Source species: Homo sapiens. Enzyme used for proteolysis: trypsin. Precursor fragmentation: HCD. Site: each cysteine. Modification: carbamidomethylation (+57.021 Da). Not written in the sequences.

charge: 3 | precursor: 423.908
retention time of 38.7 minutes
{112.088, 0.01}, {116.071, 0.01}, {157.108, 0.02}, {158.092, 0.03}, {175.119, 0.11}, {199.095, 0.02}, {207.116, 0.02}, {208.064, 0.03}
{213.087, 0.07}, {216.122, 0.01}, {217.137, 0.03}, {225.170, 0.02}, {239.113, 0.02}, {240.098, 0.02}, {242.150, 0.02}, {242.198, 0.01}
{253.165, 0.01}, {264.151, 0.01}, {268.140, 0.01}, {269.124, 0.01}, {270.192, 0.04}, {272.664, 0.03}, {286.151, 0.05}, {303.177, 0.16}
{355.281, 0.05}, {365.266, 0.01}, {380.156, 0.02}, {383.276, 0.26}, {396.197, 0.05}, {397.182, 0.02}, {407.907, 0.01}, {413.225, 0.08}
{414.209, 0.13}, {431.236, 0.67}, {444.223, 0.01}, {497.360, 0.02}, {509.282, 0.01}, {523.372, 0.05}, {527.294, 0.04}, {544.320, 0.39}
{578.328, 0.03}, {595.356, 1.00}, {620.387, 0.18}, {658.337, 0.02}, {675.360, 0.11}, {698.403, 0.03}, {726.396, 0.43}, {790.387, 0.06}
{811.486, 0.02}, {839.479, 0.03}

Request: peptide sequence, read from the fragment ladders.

Precursor (3+) at m/z 423.908: neutral mass 1268.702 Da.

y ladder, starting at 19.018 for water plus a proton, read from the C-terminus:
y1 175.119: +156.101 = R
y2 303.177: +128.058 = Q
y3 431.236: +128.059 = Q
y4 544.320: +113.084 = L/I
y5 675.360: +131.040 = M
y6 790.387: +115.027 = D
Going from the last y ion to the whole peptide (MH+): 479.32 = a gap (residues unknown)

Beginning at a proton (1.007), read the b ions from the N-terminus:
b2 270.192: +269.185 = a gap that may be L/I + R (this step gives no order)
b3 383.276: +113.084 = L/I
b5 595.356: +212.080 = a gap that may be D + P (this step gives no order)
b6 726.396: +131.040 = M
b7 839.479: +113.083 = L/I
The gap from the last b ion to the whole peptide (MH+, less water) is 412.22, which corresponds to a gap (residues unknown)

Across the two ladders, b 383.276 to the complement of y 790.387: 97.05 = P

From these steps alone: <269.185>LPDMLQQR. Mass does not tell L from I, so L stands for either.

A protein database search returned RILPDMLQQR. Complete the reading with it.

RI weighs 269.185, for the gap of 269.185.
Whole peptide: calculated 1268.702 Da, measured 1268.702.

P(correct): 0.99
Ions assigned:
y1: 175.12
y2: 303.18
y3: 431.24
y3^2: 216.12
y4: 544.32
y4^2: 272.66
y5: 675.36
y6: 790.39
y7^2: 444.22
b2: 270.19
b3: 383.28
b5: 595.36
b6: 726.40
b7: 839.48
y1-H2O: 157.11
y1-NH3: 158.09
y2-NH3: 286.15
y3-H2O: 413.23
y3-NH3: 414.21
y4-NH3: 527.29
y4-NH3^2: 264.15
y5-NH3: 658.34
b2-NH3: 253.17
b3-H2O: 365.27
b5-NH3: 578.33
a2: 242.20
a3: 355.28
a6: 698.40
a7: 811.49
int(PD): 213.09
int(LQ): 242.15
imm R-NH3: 112.09